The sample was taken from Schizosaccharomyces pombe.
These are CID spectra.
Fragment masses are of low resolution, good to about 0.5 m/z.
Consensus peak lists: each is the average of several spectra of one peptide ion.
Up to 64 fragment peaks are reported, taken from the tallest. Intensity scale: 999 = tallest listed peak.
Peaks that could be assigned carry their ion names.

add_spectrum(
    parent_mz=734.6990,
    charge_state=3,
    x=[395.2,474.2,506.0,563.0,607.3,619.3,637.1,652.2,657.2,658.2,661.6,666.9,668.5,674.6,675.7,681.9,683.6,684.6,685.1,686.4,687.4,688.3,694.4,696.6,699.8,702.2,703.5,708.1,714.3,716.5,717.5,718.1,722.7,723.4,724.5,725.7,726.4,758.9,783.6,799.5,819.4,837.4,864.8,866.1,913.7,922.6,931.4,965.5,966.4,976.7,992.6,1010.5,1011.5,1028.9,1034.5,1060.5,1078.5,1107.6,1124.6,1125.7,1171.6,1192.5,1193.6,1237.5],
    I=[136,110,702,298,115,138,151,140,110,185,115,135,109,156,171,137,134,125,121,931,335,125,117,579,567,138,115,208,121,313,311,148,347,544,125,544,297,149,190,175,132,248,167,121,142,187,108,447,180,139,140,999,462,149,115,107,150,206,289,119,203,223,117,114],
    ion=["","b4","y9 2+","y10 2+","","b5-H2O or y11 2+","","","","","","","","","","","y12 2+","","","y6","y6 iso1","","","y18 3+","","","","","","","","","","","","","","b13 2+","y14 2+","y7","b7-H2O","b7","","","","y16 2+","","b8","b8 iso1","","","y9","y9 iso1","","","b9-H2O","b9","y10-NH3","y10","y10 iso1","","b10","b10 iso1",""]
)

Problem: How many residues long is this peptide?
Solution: 19 residues in total.

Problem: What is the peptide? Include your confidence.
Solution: DDKDYSIQINPNLPFSHAK, 99%

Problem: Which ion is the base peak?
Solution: m/z 1010.5 is labelled y9, which refers to the last 9 residues (PNLPFSHAK), charge 1+.

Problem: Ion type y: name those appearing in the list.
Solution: y6, y7, y9, y10, y12, y14, y16 and y18.

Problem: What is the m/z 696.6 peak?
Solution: m/z: 696.6 | Ion: y18 3+ | Description: the last 18 residues (DKDYSIQINPNLPFSHAK), charge 3+

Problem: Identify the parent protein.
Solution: Uncharacterized protein PB2B4.07 (SPAPB2B4.07, Q9HDW4), residues 180 to 198.